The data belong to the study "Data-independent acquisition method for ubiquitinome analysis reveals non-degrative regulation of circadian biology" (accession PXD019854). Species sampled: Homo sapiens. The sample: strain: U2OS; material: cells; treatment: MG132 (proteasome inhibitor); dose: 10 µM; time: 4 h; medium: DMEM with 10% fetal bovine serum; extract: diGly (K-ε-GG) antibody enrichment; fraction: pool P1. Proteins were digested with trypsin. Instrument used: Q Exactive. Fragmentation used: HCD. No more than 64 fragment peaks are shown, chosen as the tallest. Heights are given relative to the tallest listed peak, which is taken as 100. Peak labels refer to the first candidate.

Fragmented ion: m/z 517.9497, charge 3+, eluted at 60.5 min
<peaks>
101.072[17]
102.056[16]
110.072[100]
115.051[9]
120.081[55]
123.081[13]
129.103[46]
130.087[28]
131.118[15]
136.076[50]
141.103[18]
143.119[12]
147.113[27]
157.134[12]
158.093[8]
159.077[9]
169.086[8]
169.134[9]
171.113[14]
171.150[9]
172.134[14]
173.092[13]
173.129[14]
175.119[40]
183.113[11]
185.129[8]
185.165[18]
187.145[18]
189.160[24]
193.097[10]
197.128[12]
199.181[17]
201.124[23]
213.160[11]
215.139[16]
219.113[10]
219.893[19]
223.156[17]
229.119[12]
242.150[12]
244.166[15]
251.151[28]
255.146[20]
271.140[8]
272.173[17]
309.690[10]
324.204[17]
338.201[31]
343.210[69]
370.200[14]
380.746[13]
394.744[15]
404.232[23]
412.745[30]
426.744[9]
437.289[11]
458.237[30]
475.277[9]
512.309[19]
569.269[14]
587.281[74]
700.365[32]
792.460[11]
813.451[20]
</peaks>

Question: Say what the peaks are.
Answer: 102.056 immonium E; 110.072 immonium H; 158.093 y1-NH3; 175.119 y1; 223.156 a2; 251.151 b2; 255.146 y2-NH3; 272.173 y2; 343.210 y3; 370.200 b5^2; 426.744 b6^2; 458.237 y4; 475.277 b3-H2O; 569.269 y5-H2O; 587.281 y5; 700.365 y6; 813.451 y7

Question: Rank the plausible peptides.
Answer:
* HLK(gg)VM(ox)LLEDAPR (confidence 0.99)

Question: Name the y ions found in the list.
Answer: y1, y2, y3, y4, y5, y6 and y7.